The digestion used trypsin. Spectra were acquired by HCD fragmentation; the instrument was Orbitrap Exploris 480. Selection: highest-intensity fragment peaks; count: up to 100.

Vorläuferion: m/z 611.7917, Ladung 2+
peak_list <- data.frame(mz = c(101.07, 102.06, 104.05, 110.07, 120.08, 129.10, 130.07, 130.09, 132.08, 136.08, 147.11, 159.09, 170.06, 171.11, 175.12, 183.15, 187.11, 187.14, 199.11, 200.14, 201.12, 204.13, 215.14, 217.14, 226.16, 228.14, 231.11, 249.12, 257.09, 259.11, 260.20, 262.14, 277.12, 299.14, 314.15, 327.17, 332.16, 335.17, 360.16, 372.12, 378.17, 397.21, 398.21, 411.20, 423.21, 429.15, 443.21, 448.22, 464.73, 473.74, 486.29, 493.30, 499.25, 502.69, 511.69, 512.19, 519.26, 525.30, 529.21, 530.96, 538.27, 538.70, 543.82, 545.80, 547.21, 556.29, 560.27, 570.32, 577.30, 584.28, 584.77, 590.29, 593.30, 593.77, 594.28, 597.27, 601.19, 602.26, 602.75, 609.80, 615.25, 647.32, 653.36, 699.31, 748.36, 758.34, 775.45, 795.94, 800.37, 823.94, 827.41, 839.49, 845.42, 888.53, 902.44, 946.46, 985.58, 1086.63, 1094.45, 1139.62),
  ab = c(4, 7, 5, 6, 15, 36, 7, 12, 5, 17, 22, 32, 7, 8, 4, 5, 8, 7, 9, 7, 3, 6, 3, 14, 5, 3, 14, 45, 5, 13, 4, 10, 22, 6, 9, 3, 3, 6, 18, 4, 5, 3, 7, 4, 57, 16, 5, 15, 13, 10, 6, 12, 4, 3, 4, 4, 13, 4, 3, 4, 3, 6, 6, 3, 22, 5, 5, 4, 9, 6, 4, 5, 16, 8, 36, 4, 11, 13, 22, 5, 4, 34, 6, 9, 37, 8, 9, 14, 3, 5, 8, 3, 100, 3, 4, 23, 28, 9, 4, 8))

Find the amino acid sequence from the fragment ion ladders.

At charge 2+, a precursor m/z of 611.7917 gives a neutral mass of 1221.569 Da.

y series read C-terminus first; origin at water plus a proton (19.018):
y1 147.11: +128.09 = K
y2 262.14: +115.03 = D
y3 448.22: +186.08 = W
y4 519.26: +71.04 = A
y5 590.29: +71.03 = A
y6 647.32: +57.03 = G
y7 748.36: +101.04 = T
y8 845.42: +97.06 = P
y9 946.46: +101.04 = T
Last y ion to whole peptide (MH+): 276.12 = perhaps E + F (order unknown)

With a proton (1.007) as the starting point, the b ladder from the N-terminus reads:
b2 277.12: +276.11 = perhaps E + F (order unknown)
b3 378.17: +101.05 = T

These steps get as far as <276.11>TPTGAAWDK, leaving the gaps open.

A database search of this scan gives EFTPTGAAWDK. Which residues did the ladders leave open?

Gap 276.11 -> EF (276.111)
Calculated mass 1221.567 Da; observed 1221.569 Da.

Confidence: 0.99
Fragment annotation:
147.11: y1
262.14: y2
448.22: y3
519.26: y4
590.29: y5
647.32: y6
748.36: y7
845.42: y8
423.21: y8 2+
946.46: y9
473.74: y9 2+
277.12: b2
378.17: b3
129.10: y1-H2O
130.09: y1-NH3
827.41: y8-H2O
464.73: y9-H2O 2+
259.11: b2-H2O
360.16: b3-H2O
102.06: a1
249.12: a2
171.11: internal TP-CO
199.11: internal TP
327.17: internal PTGA
120.08: imm. F
159.09: imm. W